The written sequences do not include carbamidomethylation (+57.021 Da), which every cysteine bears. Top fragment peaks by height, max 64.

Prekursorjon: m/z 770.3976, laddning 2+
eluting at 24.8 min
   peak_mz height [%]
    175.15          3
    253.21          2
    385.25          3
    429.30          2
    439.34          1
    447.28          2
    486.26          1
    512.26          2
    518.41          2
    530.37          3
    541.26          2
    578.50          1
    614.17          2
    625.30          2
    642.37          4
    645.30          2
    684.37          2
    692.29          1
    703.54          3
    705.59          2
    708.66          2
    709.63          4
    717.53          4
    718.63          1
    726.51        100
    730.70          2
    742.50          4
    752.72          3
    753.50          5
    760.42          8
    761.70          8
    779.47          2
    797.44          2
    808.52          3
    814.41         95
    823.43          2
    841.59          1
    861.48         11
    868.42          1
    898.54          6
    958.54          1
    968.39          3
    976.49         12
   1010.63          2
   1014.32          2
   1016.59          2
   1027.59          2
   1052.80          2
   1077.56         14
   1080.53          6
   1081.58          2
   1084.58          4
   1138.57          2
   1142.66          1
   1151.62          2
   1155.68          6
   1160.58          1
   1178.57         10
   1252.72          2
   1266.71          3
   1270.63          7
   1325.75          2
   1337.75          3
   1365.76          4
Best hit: LRDAGEGDPGLGQVR
Posterior probability: 99%
Not ruled out: n/a
Modified residues: none
Precursor error: +0.3 ppm
Backbone bonds with an ion: 8 of 14
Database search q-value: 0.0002
Order not shown by the fragments: L1-R2, G5-E6, G7-D8, P9-G10, L11-Q13
Matched peaks: 175.15 is y(1); 253.21 is b(2)-NH3; 642.37 is b(6); 726.51 is y(7); 797.44 is b(8)-NH3; 814.41 is b(8); 898.54 is y(9); 968.39 is b(10); 1084.58 is y(11); 1155.68 is y(12); 1266.71 is b(13); 1270.63 is y(13); 1337.75 is a(14); 1365.76 is b(14)

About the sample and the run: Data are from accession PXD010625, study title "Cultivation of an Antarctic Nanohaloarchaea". Experimental condition: run type: fraction series; organism: Candidatus Nanohaloarchaeum antarcticus with Halorubrum lacusprofundi (enrichment co-culture); material: cells (whole cell protein extract); extract: SDS-PAGE gel slice, in-gel trypsin digest; fraction: gel slice 52-95 kDa. Enzyme used for proteolysis: trypsin. Note that the instrument was Orbitrap Fusion Lumos. Expect fragment mass errors of up to 0.5 m/z.